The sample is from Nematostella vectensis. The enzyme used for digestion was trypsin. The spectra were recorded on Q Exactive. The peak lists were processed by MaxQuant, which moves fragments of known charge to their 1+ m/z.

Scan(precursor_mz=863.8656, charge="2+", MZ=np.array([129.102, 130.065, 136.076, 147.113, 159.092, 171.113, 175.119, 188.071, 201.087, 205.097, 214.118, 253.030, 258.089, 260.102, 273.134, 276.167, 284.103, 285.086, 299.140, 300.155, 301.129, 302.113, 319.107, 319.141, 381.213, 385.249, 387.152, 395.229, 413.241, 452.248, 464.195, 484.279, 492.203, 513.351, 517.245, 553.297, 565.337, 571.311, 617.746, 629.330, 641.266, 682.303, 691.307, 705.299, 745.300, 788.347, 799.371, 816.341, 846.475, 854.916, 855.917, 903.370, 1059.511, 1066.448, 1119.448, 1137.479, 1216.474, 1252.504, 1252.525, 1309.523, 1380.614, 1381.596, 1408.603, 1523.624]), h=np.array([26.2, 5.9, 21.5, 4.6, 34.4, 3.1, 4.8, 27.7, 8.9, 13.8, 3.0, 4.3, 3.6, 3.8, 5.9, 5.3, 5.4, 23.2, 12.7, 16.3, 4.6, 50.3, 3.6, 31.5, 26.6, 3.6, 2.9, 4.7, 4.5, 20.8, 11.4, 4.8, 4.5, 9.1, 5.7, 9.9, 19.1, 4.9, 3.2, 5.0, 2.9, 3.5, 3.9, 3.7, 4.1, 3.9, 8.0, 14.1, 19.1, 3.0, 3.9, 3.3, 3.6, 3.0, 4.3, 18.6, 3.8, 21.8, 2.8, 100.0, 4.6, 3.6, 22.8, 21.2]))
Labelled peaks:
136.076,imm(Y)
159.092,imm(W)
205.097,y1
214.118,int. VN
299.140,a2
301.129,y2-H2O
302.113,y2-NH3
319.141,y2
464.195,b3
617.746,b11-H2O++
745.300,b6
788.347,a7
816.341,b7
903.370,b8
1066.448,b9
1119.448,b10-H2O
1137.479,b10
1252.504,b11
1309.523,b12
1408.603,b13
Candidate: YYHGSHASYADGVNW, 99%
Mods: none
Elemental formula: C79H99N21O24
Theoretical neutral mass: 1725.7172 Da
Mass error: -0.3 ppm
Share of listed intensity explained: 51%
Bonds covered: 10 of 14
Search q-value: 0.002
Cleavage: one end was not made by the enzyme